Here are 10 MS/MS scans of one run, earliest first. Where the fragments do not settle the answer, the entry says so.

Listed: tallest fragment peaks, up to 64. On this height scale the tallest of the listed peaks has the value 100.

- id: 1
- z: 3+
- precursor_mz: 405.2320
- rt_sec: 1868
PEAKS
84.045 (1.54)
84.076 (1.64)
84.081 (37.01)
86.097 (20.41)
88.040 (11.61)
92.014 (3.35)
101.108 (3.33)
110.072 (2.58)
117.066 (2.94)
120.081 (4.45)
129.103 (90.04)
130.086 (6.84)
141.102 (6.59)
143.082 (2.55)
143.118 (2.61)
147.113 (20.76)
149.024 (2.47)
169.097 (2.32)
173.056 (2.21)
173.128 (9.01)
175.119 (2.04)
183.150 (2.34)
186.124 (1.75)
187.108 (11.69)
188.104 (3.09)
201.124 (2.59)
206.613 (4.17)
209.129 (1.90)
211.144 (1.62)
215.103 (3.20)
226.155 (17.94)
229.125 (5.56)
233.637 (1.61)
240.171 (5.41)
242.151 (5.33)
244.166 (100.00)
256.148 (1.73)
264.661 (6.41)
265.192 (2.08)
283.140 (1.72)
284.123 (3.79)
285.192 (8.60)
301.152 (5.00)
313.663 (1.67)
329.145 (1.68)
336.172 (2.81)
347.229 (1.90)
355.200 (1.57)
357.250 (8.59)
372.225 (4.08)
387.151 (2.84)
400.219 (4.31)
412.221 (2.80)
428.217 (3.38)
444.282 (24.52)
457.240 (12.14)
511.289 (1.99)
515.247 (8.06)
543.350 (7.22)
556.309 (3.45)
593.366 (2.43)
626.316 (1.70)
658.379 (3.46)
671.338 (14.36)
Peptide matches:
- (cam)-VKGDVDVSLPK: 70%
Annotated peaks: 147.113 [y1 +K]; 244.166 [y2 +P]; 357.250 [y3 +L]; 444.282 [y4 +S]; 543.350 [y5 +V]; 658.379 [y6 +D]; 285.192 [b2 +(cam)-VK]; 457.240 [b4 +GD]; 229.125 [b4(2+)]; 556.309 [b5 +V]; 671.338 [b6 +D]; 336.172 [b6(2+)]; 130.086 [y1-NH3]; 226.155 [y2-H2O]; 129.103 [a1]; 169.097 [internal-VS-H2O]; 173.056 [internal-GD]; 173.128 [internal-SL-CO]; 183.150 [internal-LP-CO]; 186.124 [internal-KG]; 187.108 [internal-VS]; 201.124 [internal-SL]; 211.144 [internal-LP]; 215.103 [internal-DV]; 301.152 [internal-KGD]; 387.151 [internal-GDVD]; 400.219 [internal-KGDV]; 84.081 [Imm-K-NH3]; 86.097 [Imm-L/I]; 88.040 [Imm-D]; 101.108 [Imm-K]

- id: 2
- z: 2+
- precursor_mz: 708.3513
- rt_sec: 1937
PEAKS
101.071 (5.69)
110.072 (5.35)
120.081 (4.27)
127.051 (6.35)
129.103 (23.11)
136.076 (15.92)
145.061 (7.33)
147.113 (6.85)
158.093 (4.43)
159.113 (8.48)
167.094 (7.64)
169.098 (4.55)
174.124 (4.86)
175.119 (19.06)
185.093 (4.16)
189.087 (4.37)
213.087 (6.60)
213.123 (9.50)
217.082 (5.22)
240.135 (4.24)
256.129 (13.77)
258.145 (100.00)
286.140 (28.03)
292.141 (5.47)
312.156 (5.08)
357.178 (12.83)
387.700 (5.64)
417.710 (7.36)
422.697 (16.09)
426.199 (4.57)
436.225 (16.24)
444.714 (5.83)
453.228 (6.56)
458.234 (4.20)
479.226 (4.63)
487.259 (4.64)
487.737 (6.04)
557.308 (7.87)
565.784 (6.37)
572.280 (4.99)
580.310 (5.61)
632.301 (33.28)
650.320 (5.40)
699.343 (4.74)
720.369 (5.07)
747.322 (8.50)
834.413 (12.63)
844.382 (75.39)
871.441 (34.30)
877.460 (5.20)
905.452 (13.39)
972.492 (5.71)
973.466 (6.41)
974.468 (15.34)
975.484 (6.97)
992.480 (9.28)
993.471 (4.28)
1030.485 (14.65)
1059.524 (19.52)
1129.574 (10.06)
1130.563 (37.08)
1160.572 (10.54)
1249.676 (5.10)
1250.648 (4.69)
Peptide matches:
- ESLLEH(cam)YGGTPR: 35%
Annotated peaks: 175.119 [y1 +R]; 487.259 [y5]; 650.320 [y6 +Y]; 973.466 [y8 +EH(cam)]; 217.082 [b2 +ES]; 158.093 [y1-NH3]; 312.156 [b3-H2O]; 189.087 [a2]; 699.343 [precursor-H2O(2+)]; 110.072 [Imm-H]; 136.076 [Imm-Y]

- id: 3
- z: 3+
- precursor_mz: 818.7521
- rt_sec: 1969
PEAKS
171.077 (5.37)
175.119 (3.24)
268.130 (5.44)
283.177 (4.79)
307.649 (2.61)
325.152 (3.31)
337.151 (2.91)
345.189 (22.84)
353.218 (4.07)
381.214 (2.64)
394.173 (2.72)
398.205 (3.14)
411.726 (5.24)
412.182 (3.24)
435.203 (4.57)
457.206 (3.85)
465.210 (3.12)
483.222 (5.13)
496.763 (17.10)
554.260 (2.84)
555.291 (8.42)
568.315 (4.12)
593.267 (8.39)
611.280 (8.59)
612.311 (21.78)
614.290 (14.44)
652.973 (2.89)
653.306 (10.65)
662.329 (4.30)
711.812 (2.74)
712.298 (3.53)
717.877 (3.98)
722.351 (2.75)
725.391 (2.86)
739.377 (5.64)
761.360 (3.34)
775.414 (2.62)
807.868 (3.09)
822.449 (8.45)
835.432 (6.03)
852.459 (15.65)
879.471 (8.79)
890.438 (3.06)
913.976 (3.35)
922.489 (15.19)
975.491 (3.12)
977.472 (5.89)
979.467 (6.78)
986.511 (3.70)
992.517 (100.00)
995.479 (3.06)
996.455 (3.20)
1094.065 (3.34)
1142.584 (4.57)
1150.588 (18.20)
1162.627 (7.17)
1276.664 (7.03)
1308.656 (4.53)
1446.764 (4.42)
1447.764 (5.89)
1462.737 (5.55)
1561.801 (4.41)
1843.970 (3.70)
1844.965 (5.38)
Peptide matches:
- GPP(ox)GSAGAPGKDGLNGLP(ox)GPIGPP(ox)GP(ox)R: 45%
- GP(ox)PGSAGAPGKDGLNGLP(ox)GPIGPP(ox)GP(ox)R: 10%
- GPP(ox)GSAGAPGKDGLNGLP(ox)GPIGP(ox)P(ox)GPR: 10%
Annotated peaks, taking the likeliest candidate: 175.119 [y1 +R]; 345.189 [y3 +GP(ox)]; 555.291 [y5 +PP(ox)]; 612.311 [y6 +G]; 725.391 [y7 +I]; 822.449 [y8 +P]; 411.726 [y8(2+)]; 879.471 [y9 +G]; 992.517 [y10 +P(ox)]; 496.763 [y10(2+)]; 1162.627 [y12 +GL]; 1276.664 [y13 +N]; 1446.764 [y15 +GL]; 1561.801 [y16 +D]; 1843.970 [y19 +PGK]; 922.489 [y19(2+)]; 986.511 [y21(2+) +GA]; 1094.065 [y24(2+) +GSA]; 1150.588 [y25(2+) +P(ox)]; 268.130 [b3 +GPP(ox)]; 325.152 [b4 +G]; 412.182 [b5 +S]; 483.222 [b6 +A]; 611.280 [b8 +GA]; 1462.737 [b17]; 975.491 [y10-NH3]; 913.976 [y19-NH3(2+)]; 394.173 [b5-H2O]; 465.210 [b6-H2O]; 593.267 [b8-H2O]; 171.077 [internal-P(ox)G]; 283.177 [internal-PGK]; 381.214 [internal-LP(ox)GP]; 398.205 [internal-PGKD]; 457.206 [internal-P(ox)GSAGA]; 1447.764 [y15+i]; 1844.965 [y19+i]

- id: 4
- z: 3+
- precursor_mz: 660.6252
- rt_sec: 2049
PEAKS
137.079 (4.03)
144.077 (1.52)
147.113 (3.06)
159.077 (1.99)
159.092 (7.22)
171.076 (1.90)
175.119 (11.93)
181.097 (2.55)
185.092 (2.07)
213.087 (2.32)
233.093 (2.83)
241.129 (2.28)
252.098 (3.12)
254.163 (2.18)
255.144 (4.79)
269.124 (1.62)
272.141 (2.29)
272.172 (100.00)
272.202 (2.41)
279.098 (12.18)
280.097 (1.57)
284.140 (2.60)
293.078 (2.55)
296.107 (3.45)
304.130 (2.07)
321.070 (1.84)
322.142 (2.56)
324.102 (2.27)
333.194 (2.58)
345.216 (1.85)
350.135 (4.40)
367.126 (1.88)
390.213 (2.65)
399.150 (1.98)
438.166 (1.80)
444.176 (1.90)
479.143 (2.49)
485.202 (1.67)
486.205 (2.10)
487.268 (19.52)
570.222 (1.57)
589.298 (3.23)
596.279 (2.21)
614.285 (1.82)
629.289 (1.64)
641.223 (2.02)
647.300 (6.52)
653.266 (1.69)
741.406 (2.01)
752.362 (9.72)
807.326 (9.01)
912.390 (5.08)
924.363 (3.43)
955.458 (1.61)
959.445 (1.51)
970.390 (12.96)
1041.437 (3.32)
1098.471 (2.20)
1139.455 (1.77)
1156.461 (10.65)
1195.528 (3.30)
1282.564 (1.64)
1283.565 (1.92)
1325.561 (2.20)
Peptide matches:
- (cam)-NPDADKSPWC(cam)YTTDPR: 65%
Annotated peaks: 175.119 [y1 +R]; 272.172 [y2 +P]; 589.298 [y5 +TTD]; 752.362 [y6 +Y]; 912.390 [y7 +C(cam)]; 1098.471 [y8 +W]; 1195.528 [y9 +P]; 1282.564 [y10 +S]; 269.124 [b2 +(cam)-NP]; 570.222 [b5 +DAD]; 254.163 [y2-H2O]; 255.144 [y2-NH3]; 252.098 [b2-NH3]; 367.126 [b3-NH3]; 438.166 [b4-NH3]; 144.077 [a1]; 241.129 [a2]; 185.092 [internal-SP]; 213.087 [internal-PD]; 284.140 [internal-PW]; 296.107 [internal-C(cam)Y-CO]; 324.102 [internal-C(cam)Y]; 399.150 [internal-PDAD]; 444.176 [internal-PWC(cam)]; 614.285 [internal-PDADKS]; 159.092 [Imm-W]; 1283.565 [y10+i]

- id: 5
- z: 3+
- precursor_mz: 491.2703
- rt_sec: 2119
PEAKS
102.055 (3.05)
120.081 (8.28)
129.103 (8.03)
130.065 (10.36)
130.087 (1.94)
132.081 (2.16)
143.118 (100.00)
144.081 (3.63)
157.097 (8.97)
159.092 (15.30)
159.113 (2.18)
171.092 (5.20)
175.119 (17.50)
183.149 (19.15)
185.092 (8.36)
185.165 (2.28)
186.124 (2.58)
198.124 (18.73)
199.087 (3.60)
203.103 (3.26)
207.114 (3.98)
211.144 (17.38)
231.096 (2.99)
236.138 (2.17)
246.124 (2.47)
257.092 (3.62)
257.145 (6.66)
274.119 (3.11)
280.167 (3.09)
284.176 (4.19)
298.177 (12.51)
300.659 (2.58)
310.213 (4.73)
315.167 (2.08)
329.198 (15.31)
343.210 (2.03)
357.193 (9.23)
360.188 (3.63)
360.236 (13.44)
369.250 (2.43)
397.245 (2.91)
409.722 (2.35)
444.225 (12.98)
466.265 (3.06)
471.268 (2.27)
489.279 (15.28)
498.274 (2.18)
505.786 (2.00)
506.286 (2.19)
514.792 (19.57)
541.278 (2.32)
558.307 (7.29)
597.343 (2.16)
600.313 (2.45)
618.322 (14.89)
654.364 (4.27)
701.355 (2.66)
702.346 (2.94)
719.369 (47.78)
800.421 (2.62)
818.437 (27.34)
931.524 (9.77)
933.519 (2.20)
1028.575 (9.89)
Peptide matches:
- (cam)-IWSPLVTEEGKR: 75%
Annotated peaks: 175.119 [y1 +R]; 360.236 [y3 +GK]; 489.279 [y4 +E]; 618.322 [y5 +E]; 719.369 [y6 +T]; 360.188 [y6(2+)]; 818.437 [y7 +V]; 409.722 [y7(2+)]; 931.524 [y8 +L]; 466.265 [y8(2+)]; 1028.575 [y9 +P]; 514.792 [y9(2+)]; 558.307 [y10(2+) +S]; 357.193 [b2 +(cam)-IW]; 444.225 [b3 +S]; 541.278 [b4 +P]; 654.364 [b5 +L]; 343.210 [y3-NH3]; 471.268 [y4-H2O]; 236.138 [y4-H2O(2+)]; 600.313 [y5-H2O]; 300.659 [y5-H2O(2+)]; 701.355 [y6-H2O]; 702.346 [y6-NH3]; 800.421 [y7-H2O]; 505.786 [y9-H2O(2+)]; 143.118 [a1]; 329.198 [a2]; 157.097 [internal-SP-CO]; 183.149 [internal-PL-CO]; 185.092 [internal-SP]; 186.124 [internal-GK]; 203.103 [internal-TE-CO]; 211.144 [internal-PL]; 231.096 [internal-TE]; 246.124 [internal-WS-CO]; 274.119 [internal-WS]; 280.167 [internal-SPL-H2O]; 298.177 [internal-SPL]; 310.213 [internal-PLV]; 315.167 [internal-EGK]; 397.245 [internal-SPLV]; 102.055 [Imm-E]; 159.092 [Imm-W]; 506.286 [y9-H2O(2+)+i]

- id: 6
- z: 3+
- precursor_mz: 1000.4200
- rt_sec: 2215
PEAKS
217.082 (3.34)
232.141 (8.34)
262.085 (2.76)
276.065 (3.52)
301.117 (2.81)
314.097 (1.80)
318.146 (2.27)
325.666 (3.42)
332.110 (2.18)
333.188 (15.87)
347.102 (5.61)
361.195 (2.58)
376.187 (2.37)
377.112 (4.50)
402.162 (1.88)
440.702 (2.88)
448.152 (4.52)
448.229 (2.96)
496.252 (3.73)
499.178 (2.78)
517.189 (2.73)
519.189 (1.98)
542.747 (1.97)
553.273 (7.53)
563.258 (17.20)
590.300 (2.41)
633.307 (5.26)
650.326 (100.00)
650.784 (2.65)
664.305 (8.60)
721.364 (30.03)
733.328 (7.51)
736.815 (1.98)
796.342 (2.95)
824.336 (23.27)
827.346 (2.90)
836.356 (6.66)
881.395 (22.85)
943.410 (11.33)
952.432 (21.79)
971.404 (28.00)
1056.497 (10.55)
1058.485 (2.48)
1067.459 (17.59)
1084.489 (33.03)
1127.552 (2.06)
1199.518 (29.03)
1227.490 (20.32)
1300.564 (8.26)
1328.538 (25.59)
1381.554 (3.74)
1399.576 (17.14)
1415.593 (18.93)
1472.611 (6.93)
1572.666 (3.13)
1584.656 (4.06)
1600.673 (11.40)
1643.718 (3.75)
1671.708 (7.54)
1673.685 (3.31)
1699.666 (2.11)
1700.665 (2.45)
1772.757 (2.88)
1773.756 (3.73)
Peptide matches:
- (cam)-RFSDTC(cam)FLDTDGQATC(cam)DAC(cam)APGYTGR: 60%
Annotated peaks: 232.141 [y2 +GR]; 333.188 [y3 +T]; 496.252 [y4 +Y]; 553.273 [y5 +G]; 650.326 [y6 +P]; 325.666 [y6(2+)]; 721.364 [y7 +A]; 881.395 [y8 +C(cam)]; 952.432 [y9 +A]; 1067.459 [y10 +D]; 1227.490 [y11 +C(cam)]; 1328.538 [y12 +T]; 1399.576 [y13 +A]; 1584.656 [y15 +GQ]; 361.195 [b2 +(cam)-RF]; 448.229 [b3 +S]; 563.258 [b4 +D]; 664.305 [b5 +T]; 824.336 [b6 +C(cam)]; 971.404 [b7 +F]; 1084.489 [b8 +L]; 542.747 [b8(2+)]; 1199.518 [b9 +D]; 1300.564 [b10 +T]; 650.784 [b10(2+)]; 1415.593 [b11 +D]; 1472.611 [b12 +G]; 736.815 [b12(2+)]; 1600.673 [b13 +Q]; 1671.708 [b14 +A]; 836.356 [b14(2+)]; 1772.757 [b15 +T]; 1381.554 [y13-H2O]; 827.346 [b14-H2O(2+)]; 796.342 [a6]; 943.410 [a7]; 1056.497 [a8]; 1643.718 [a14]; 217.082 [internal-DT]; 262.085 [internal-TC(cam)]; 276.065 [internal-C(cam)D]; 301.117 [internal-DGQ]; 314.097 [internal-DTD-H2O]; 318.146 [internal-PGY]; 332.110 [internal-DTD]; 347.102 [internal-C(cam)DA]; 376.187 [internal-FLD]; 377.112 [internal-DTC(cam)]; 402.162 [internal-TDGQ]; 448.152 [internal-ATC(cam)D]; 1773.756 [b15+i]

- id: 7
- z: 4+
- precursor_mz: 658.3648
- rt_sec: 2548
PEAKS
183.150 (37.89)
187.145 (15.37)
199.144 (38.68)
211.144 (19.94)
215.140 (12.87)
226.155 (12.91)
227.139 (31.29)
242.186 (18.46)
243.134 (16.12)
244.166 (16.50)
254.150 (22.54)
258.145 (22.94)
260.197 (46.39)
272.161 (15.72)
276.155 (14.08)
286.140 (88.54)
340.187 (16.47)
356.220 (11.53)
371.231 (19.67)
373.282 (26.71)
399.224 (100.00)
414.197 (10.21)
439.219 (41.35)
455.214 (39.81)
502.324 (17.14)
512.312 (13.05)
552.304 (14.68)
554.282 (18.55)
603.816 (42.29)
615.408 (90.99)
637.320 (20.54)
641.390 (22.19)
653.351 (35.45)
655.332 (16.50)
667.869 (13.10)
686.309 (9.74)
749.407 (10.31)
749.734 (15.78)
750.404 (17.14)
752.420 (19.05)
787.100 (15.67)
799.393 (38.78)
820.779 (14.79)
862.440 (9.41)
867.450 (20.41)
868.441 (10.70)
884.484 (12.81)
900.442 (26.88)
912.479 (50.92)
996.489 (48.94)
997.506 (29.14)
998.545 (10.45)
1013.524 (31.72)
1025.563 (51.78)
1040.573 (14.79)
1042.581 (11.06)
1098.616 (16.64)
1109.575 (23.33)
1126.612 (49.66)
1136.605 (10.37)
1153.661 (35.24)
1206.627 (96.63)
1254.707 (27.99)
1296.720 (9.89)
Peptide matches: no confident match

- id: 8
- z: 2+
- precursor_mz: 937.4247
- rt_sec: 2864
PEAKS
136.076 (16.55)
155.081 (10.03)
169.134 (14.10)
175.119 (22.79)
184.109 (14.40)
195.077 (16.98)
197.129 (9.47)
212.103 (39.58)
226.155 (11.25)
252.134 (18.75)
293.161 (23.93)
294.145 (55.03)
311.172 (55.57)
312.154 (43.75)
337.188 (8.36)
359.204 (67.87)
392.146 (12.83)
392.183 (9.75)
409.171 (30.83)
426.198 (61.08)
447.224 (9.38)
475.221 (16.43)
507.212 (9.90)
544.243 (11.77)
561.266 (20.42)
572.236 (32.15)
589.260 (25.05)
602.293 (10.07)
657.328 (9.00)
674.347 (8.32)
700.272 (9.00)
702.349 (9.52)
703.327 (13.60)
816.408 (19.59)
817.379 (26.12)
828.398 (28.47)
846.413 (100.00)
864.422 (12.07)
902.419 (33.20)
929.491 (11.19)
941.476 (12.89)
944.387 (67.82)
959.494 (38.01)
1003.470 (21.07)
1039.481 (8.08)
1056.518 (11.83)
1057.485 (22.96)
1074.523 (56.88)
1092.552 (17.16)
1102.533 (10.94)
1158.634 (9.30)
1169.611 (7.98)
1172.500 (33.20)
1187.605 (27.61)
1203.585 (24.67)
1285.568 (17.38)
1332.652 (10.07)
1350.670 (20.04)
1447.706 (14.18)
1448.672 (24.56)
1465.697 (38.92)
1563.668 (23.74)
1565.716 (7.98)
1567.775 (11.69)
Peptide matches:
- NPVDYIDLPFSSS(ph)PSR: 85%
- NPVDYIDLPFS(ph)SSPSR: 10%
- NPVDYIDLPFSS(ph)SPSR: 5%
PTMs: phosphorylation on S13; Elemental formula: C80H121N20O30P; Cleavages seen: 10 of 15; Order not shown by the fragments: N1-P2, P9-F10, S11-S13, P14-S15
Annotated peaks, taking the likeliest candidate: 175.119 [y1 +R]; 359.204 [y3 +PS]; 700.272 [y6 +SSS(ph)]; 944.387 [y8 +PF]; 1057.485 [y9 +L]; 1172.500 [y10 +D]; 1285.568 [y11 +I]; 1448.672 [y12 +Y]; 1563.668 [y13 +D]; 212.103 [b2 +NP]; 311.172 [b3 +V]; 426.198 [b4 +D]; 589.260 [b5 +Y]; 702.349 [b6 +I]; 817.379 [b7 +D]; 602.293 [y6-H3PO4]; 846.413 [y8-H3PO4]; 959.494 [y9-H3PO4]; 1039.481 [y9-H2O]; 1074.523 [y10-H3PO4]; 1187.605 [y11-H3PO4]; 1350.670 [y12-H3PO4]; 1465.697 [y13-H3PO4]; 195.077 [b2-NH3]; 293.161 [b3-H2O]; 294.145 [b3-NH3]; 409.171 [b4-NH3]; 572.236 [b5-NH3]; 184.109 [a2]; 561.266 [a5]; 674.347 [a6]; 169.134 [internal-PV-CO]; 197.129 [internal-PV]; 312.154 [internal-PVD]; 392.183 [internal-DYI]; 475.221 [internal-PVDY]; 507.212 [internal-DYID]; 703.327 [internal-PVDYID]; 136.076 [Imm-Y]

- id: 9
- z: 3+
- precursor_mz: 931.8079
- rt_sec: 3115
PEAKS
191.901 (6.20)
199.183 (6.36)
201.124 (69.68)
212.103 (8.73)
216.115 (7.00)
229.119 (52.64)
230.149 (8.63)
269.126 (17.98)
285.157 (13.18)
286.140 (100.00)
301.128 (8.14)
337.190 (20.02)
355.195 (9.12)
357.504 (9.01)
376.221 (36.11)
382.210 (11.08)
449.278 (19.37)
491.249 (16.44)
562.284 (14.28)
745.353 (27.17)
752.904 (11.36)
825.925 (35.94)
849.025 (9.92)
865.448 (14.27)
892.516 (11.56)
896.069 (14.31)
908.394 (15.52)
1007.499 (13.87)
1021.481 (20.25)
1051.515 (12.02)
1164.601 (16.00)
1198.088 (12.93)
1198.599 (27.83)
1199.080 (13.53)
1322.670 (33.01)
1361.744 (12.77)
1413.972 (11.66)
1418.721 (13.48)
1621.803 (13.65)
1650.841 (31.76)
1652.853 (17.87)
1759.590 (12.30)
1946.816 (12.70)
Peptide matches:
- DIGLPNGLTFDPFSK(cam)LLC(cam)WADAGTK: 35%
Annotated peaks: 376.221 [y4]; 491.249 [y5 +D]; 562.284 [y6 +A]; 908.394 [y8 +C(cam)W]; 1021.481 [y9 +L]; 1650.841 [y14]; 825.925 [y14(2+)]; 1007.499 [y17(2+) +TFD]; 1198.088 [y21(2+)]; 229.119 [b2 +DI]; 286.140 [b3 +G]; 230.149 [y2-H2O]; 201.124 [a2]; 212.103 [internal-PN]; 269.126 [internal-PNG]; 285.157 [internal-NGL]; 382.210 [internal-GLPN]; 1198.599 [y21(2+)+i]

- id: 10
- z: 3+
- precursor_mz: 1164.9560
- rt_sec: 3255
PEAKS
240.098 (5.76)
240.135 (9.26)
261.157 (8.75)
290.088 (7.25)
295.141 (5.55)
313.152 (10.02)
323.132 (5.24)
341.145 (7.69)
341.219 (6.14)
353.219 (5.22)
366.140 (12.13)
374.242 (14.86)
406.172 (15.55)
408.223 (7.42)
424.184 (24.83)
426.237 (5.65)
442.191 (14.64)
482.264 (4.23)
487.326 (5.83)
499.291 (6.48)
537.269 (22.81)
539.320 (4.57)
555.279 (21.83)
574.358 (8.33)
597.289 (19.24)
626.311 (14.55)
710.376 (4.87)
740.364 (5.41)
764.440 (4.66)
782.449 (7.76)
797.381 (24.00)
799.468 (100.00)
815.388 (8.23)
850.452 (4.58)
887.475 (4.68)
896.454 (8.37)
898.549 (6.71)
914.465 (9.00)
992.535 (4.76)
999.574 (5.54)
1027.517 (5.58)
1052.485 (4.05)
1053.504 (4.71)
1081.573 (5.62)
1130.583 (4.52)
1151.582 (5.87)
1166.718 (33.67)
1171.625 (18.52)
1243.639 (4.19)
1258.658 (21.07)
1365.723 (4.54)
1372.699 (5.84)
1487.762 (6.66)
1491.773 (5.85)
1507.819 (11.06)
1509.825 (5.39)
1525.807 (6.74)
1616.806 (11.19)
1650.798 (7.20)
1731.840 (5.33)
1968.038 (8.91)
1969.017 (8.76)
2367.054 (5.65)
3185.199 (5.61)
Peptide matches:
- (cam)-EATTLANGVLASLNLPAAIEDISGDTVPQSILNK: 30%
Annotated peaks: 261.157 [y2 +NK]; 374.242 [y3 +L]; 487.326 [y4 +I]; 574.358 [y5 +S]; 799.468 [y7 +PQ]; 898.549 [y8 +V]; 999.574 [y9 +T]; 1171.625 [y11 +GD]; 1258.658 [y12 +S]; 1968.038 [y19]; 815.388 [b8]; 914.465 [b9 +V]; 1525.807 [b15]; 782.449 [y7-NH3]; 240.098 [b2-H2O]; 341.145 [b3-H2O]; 442.191 [b4-H2O]; 555.279 [b5-H2O]; 626.311 [b6-H2O]; 740.364 [b7-H2O]; 797.381 [b8-H2O]; 896.454 [b9-H2O]; 1081.573 [b11-NH3]; 1507.819 [b15-H2O]; 240.135 [internal-PAA]; 295.141 [internal-PQS-H2O]; 313.152 [internal-PQS]; 341.219 [internal-LNL]; 353.219 [internal-LPAA]; 426.237 [internal-TVPQ]; 482.264 [internal-PAAIE]; 539.320 [internal-PQSIL]; 597.289 [internal-PAAIED]

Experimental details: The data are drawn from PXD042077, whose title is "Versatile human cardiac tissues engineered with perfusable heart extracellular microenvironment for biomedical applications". Source organism: Sus scrofa domesticus. Recorded for this sample: material: decellularized heart extracellular matrix hydrogel. The proteins had been digested by trypsin. Fragmentation: HCD; instrument: Q Exactive HF.